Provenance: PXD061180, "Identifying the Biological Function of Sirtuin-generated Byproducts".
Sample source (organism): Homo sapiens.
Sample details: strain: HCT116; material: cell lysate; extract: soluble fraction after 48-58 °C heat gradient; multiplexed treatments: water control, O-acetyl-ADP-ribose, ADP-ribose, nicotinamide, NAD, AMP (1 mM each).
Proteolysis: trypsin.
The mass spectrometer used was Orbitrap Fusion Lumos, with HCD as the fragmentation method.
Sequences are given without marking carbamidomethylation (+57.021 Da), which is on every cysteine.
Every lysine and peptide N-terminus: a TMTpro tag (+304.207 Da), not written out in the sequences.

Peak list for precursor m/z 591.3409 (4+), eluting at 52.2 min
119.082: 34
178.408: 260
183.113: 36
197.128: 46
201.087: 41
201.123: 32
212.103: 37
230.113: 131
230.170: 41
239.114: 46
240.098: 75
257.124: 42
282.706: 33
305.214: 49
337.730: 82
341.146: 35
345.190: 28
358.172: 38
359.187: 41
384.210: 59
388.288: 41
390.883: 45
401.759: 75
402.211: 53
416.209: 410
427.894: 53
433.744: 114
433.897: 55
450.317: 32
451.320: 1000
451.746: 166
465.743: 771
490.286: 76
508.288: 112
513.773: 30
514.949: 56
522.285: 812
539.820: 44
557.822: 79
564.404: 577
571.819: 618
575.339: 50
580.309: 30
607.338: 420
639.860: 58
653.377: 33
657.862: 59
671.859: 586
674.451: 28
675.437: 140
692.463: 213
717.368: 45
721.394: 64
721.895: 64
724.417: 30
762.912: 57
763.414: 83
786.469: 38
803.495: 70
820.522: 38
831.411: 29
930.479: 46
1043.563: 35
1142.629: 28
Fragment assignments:
int(VT-H2O): 183.113
int(AE): 201.087
int(VT): 201.123
int(TQ-H2O): 212.103
int(TQ): 230.113
int(QQ): 257.124
y2++: 282.706
tag ion: 305.214
int(TQQ): 358.172
b3++: 359.187
b4++: 416.209
y1+: 451.320
b5++: 465.743
b6-NH3++: 513.773
b6++: 522.285
y2+: 564.404
b7++: 571.819
y7++: 575.339
b2+: 580.309
b8++: 607.338
b9++: 671.859
y3-H2O+: 674.451
y3-NH3+: 675.437
y3+: 692.463
b3+: 717.368
b10++: 721.394
b10++ isotope: 721.895
b11-H2O++: 762.912
b11-H2O++ isotope: 763.414
y4-NH3+: 803.495
y4+: 820.522
b4+: 831.411
b5+: 930.479
b6+: 1043.563
b7+: 1142.629
Best candidate: M[Oxidation]QHNVLVAEVTQQLK, near certain, 99%
Mods: oxidation on M1
Monoisotopic mass: 2361.3335 Da
Error: +0.4 ppm
Intensity explained: 78%
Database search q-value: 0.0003
Source protein: Cullin-3 (CUL3, Q13618)
Residues: 717-731
Species: Homo sapiens
Stretches of unproven order: M1-Q2